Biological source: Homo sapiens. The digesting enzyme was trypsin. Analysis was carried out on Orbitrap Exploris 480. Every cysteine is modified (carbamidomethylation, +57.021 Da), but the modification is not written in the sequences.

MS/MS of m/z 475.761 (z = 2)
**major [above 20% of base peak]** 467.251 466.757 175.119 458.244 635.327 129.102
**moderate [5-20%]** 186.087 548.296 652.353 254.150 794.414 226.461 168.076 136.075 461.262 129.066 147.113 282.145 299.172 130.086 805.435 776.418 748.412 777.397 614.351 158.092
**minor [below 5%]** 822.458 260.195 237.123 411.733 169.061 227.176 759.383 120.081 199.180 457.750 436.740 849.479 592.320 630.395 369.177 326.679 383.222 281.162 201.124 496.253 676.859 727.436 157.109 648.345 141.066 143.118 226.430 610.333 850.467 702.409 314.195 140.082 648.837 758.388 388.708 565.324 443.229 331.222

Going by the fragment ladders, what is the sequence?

The precursor ion at m/z 475.761 carries charge 2+, so its neutral mass is 949.507 Da.

For the y series, read from the C-terminus and start from water plus a proton (19.018):
y1 175.119: +156.101 = R
y2 331.222: +156.103 = R
y4 565.324: +234.102 = maybe A + Y, or F + S, or H + P; order not shown
y5 652.353: +87.029 = S
y7 822.458: +170.105 = maybe A + V, or G + L/I; order not shown
Taking the last y ion from MH+ leaves 128.06 = Q

b-ion series, N-terminus onward, starting at 1.007 (a proton):
b2 186.087: +185.080 = maybe A + N, or G + Q; order not shown
b3 299.172: +113.085 = L/I

The complement of y 822.458 lies 57.02 from b 186.087: G

These steps get as far as QGLS[234.102 Da]RR, leaving the gaps open. Any L could be I.

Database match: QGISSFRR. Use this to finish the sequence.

Gap 234.102 -> SF (234.100)
Total: 949.509 Da calculated, 949.507 Da from the precursor.

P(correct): 99%
Matched peaks: precursor-NH3(2+) 467.251, precursor-H2O(2+) 466.757, y1 175.119, y5-NH3 635.327, b2 186.087, y4-NH3 548.296, y5 652.353, b2-H2O 168.076, y3-NH3 461.262, b3-NH3 282.145, b3 299.172, y7-NH3 805.435, y6-NH3 748.412, a2 158.092, y7 822.458, y7(2+) 411.733, b2-NH3 169.061, b7-NH3 759.383, imm. F 120.081, b4-NH3 369.177, y5(2+) 326.679, y6(2+) 383.222, b3-H2O 281.162, int IS 201.124, y1-H2O 157.109, y2-NH3 314.195, b7-H2O 758.388, b7(2+) 388.708, y4 565.324, y2 331.222